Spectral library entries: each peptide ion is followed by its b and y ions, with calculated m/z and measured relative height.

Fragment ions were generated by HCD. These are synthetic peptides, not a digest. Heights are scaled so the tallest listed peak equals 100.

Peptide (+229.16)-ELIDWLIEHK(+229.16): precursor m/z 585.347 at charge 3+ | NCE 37
257.171 : 34% (y2 2+)
321.692 : 9% (y3 2+)
359.213 : 7% (b1)
376.276 : 43% (y1)
378.234 : 11% (y4 2+)
434.776 : 3% (y5 2+)
472.297 : 14% (b2)
513.335 : 53% (y2)
527.816 : 4% (y6 2+)
585.381 : 21% (b3)
642.377 : 48% (y3)
700.408 : 100% (b4)
755.461 : 30% (y4)
868.545 : 4% (y5)
886.487 : 55% (b5)
999.571 : 32% (b6)
1112.655 : 5% (b7)
1241.698 : 4% (b8)

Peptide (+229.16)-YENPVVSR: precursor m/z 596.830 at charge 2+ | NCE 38
175.119 : 41% (y1)
262.151 : 7% (y2)
361.219 : 7% (y3)
393.234 : 17% (b1)
522.276 : 24% (b2)
557.341 : 17% (y5)
636.319 : 100% (b3)
671.383 : 21% (y6)
733.372 : 10% (b4)
800.426 : 14% (y7)
832.440 : 31% (b5)
931.509 : 10% (b6)

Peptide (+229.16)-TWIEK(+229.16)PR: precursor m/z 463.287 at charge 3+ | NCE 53
175.119 : 57% (y1)
272.172 : 76% (y2)
315.218 : 3% (y3 2+)
331.218 : 100% (b1)
517.297 : 51% (b2)
529.321 : 3% (y6 2+)
630.381 : 11% (b3)
758.472 : 5% (y4)
759.424 : 6% (b4)
871.556 : 4% (y5)

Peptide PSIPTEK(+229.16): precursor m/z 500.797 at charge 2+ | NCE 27
185.092 : 26% (b2)
298.176 : 22% (b3)
352.213 : 38% (y4 2+)
376.276 : 11% (y1)
408.755 : 10% (y5 2+)
496.277 : 3% (b5)
505.318 : 10% (y2)
606.366 : 7% (y3)
703.419 : 100% (y4)
816.503 : 4% (y5)
903.535 : 2% (y6)

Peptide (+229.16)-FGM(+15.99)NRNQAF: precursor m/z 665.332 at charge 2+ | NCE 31
166.086 : 45% (y1)
237.123 : 29% (y2)
377.239 : 100% (b1)
426.223 : 31% (b5 2+)
434.260 : 38% (b2)
483.245 : 33% (b6 2+)
547.274 : 57% (b7 2+)
581.295 : 29% (b3)
582.793 : 71% (b8 2+)
635.326 : 29% (y5)
695.338 : 21% (b4)
749.369 : 55% (y6)
851.440 : 7% (b5)
953.426 : 26% (y8)
965.482 : 5% (b6)
1093.541 : 14% (b7)

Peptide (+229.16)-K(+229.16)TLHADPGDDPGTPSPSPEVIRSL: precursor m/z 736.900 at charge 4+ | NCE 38
110.071 : 4% (imm. H)
132.102 : 1% (y1)
344.742 : 2% (b2 2+)
375.235 : 3% (y3)
375.566 : 4% (b6 3+)
401.284 : 6% (b3 2+)
407.245 : 21% (y7 2+)
450.761 : 2% (y8 2+)
465.266 : 2% (b9 3+)
469.813 : 18% (b4 2+)
488.319 : 6% (y4)
499.287 : 7% (y9 2+)
503.608 : 10% (b10 3+)
505.332 : 10% (b5 2+)
535.959 : 2% (b11 3+)
542.803 : 1% (y10 2+)
554.967 : 1% (b12 3+)
562.845 : 100% (b6 2+)
587.388 : 10% (y5)
591.330 : 2% (y11 2+)
611.371 : 1% (b7 2+)
639.882 : 3% (b8 2+)
688.476 : 2% (b2)
697.396 : 14% (b9 2+)
716.430 : 6% (y6)
754.909 : 41% (b10 2+)
801.560 : 4% (b3)
813.483 : 24% (y7)
831.946 : 5% (b12 2+)
882.470 : 1% (b13 2+)
900.515 : 7% (y8)
938.619 : 3% (b4)
997.568 : 21% (y9)
1009.656 : 2% (b5)
1084.600 : 6% (y10)
1124.683 : 11% (b6)
1181.652 : 13% (y11)

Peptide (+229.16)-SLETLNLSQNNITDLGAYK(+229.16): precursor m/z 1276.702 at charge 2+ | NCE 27
317.202 : 12% (b1)
376.276 : 50% (y1)
430.286 : 6% (b2)
539.339 : 31% (y2)
559.329 : 38% (b3)
610.376 : 12% (y3)
660.377 : 25% (b4)
667.398 : 56% (y4)
773.461 : 38% (b5)
780.482 : 100% (y5)
887.504 : 31% (b6)
895.509 : 19% (y6)
996.556 : 38% (y7)
997.541 : 12% (y16 2+)
1000.588 : 56% (b7)
1087.620 : 25% (b8)
1109.640 : 6% (y8)
1215.678 : 19% (b9)
1223.683 : 12% (y9)
1329.721 : 12% (b10)
1337.726 : 19% (y10)
1443.764 : 6% (b11)
1465.785 : 6% (y11)
1552.817 : 25% (y12)
1556.848 : 6% (b12)
1772.923 : 12% (b14)
1779.944 : 6% (y14)

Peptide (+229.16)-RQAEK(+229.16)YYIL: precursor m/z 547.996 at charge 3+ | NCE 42
132.102 : 32% (y1)
193.639 : 28% (b1 2+)
245.186 : 28% (y2)
257.669 : 15% (b2 2+)
293.187 : 9% (b3 2+)
357.708 : 43% (b4 2+)
386.271 : 36% (b1)
514.330 : 26% (b2)
536.337 : 66% (b5 2+)
571.313 : 4% (y4)
617.869 : 100% (b6 2+)
699.401 : 45% (b7 2+)
714.410 : 36% (b4)
1128.650 : 4% (y7)

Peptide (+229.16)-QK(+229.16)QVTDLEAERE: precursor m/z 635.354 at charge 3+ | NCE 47
148.060 : 6% (y1)
304.162 : 25% (y2)
358.229 : 26% (b1)
422.276 : 24% (b3 2+)
433.204 : 3% (y3)
471.810 : 9% (b4 2+)
504.241 : 34% (y4)
522.334 : 6% (b5 2+)
579.848 : 100% (b6 2+)
633.284 : 7% (y5)
636.390 : 9% (b7 2+)
700.911 : 11% (b8 2+)
715.487 : 3% (b2)
736.430 : 2% (b9 2+)
746.368 : 59% (y6)
773.917 : 3% (y11 2+)
800.951 : 2% (b10 2+)
861.395 : 7% (y7)
962.443 : 9% (y8)
1061.511 : 7% (y9)
1189.570 : 4% (y10)

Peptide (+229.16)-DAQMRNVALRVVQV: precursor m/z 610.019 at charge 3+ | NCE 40
118.086 : 23% (y1)
345.197 : 59% (b1)
416.234 : 64% (b2)
473.242 : 23% (b6 2+)
522.777 : 23% (b7 2+)
544.293 : 100% (b3)
558.295 : 95% (b8 2+)
614.837 : 45% (b9 2+)
675.333 : 30% (b4)
692.888 : 30% (b10 2+)
713.467 : 11% (y6)
742.422 : 82% (b11 2+)
784.504 : 68% (y7)
883.572 : 27% (y8)

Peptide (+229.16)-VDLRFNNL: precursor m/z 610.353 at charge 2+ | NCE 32
132.102 : 1% (y1)
246.145 : 4% (y2)
329.239 : 10% (b1)
357.229 : 10% (b4 2+)
360.188 : 1% (y3)
430.763 : 4% (b5 2+)
444.266 : 100% (b2)
487.785 : 8% (b6 2+)
507.256 : 3% (y4)
544.806 : 26% (b7 2+)
557.350 : 8% (b3)
663.357 : 10% (y5)
776.441 : 59% (y6)
891.468 : 7% (y7)

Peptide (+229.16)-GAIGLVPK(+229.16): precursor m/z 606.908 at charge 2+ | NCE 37
287.192 : 7% (b1)
358.229 : 23% (b2)
376.276 : 7% (y1)
471.313 : 16% (b3)
473.328 : 100% (y2)
528.334 : 18% (b4)
572.397 : 13% (y3)
641.418 : 47% (b5)
685.481 : 3% (y4)
740.487 : 52% (b6)
742.502 : 14% (y5)
855.586 : 6% (y6)
926.624 : 2% (y7)